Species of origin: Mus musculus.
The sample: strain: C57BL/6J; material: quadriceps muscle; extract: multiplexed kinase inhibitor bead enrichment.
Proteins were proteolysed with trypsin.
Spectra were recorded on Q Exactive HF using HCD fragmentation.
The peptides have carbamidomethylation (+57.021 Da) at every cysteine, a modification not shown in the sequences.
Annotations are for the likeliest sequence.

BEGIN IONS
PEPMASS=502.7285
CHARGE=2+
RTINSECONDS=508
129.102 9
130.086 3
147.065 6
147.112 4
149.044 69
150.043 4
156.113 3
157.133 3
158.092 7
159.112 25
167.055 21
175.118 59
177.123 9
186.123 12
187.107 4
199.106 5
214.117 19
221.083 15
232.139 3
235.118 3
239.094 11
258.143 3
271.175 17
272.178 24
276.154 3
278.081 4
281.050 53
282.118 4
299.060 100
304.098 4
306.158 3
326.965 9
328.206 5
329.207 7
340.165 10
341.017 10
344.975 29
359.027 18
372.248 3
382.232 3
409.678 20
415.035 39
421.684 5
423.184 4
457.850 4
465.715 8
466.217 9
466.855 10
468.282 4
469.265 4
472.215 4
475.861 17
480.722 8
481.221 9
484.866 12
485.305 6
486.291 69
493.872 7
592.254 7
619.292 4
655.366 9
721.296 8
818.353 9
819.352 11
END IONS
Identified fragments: {"y_1-H2O+": 129.102, "y_1-NH3+": 130.086, "y_1+": 147.112, "a_2+": 159.112, "b_2+": 187.107, "y_8++": 409.678, "y_6+": 592.254, "y_7+": 721.296, "y_8+": 818.353}
Ranking:
  SVPEDEGGSK 0.60